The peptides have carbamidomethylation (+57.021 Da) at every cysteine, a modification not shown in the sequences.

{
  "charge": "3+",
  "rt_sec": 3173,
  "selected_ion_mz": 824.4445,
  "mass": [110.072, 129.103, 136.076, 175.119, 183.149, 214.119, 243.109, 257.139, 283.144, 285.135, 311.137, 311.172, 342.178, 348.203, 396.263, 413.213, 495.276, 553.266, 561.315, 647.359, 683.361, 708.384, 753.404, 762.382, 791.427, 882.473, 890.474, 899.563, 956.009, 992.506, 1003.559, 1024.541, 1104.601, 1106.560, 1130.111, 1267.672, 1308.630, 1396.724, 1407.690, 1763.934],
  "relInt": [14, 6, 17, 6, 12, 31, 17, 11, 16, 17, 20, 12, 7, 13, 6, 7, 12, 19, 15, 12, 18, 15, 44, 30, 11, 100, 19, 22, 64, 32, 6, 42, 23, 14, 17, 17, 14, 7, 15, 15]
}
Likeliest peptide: VNPLHFPSALQYTLKDEVMLR 0.99
Modified residues: none
Molecular formula: C113H179N29O31S
Calculated mass: 2470.3043 Da
Bond coverage: 12 of 20
From protein: Ankyrin repeat and SOCS box protein 14 (ASB14, A6NK59)
Taxon: Homo sapiens
What each peak is:
mz,ion
175.119,y1
647.359,y5
762.382,y6
890.474,y7
1003.559,y8
1104.601,y9
1267.672,y10
1763.934,y15
882.473,y15++
956.009,y16++
1024.541,y17++
753.404,y19+++
214.119,b2
311.172,b3
561.315,b5
708.384,b6
791.427,b14++
257.139,internal HF-CO
285.135,internal HF
348.203,internal PLH
495.276,internal PLHF
110.072,immonium H
136.076,immonium Y

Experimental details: The biological material was derived from Homo sapiens. The enzyme used for digestion was trypsin. Frag. method: HCD.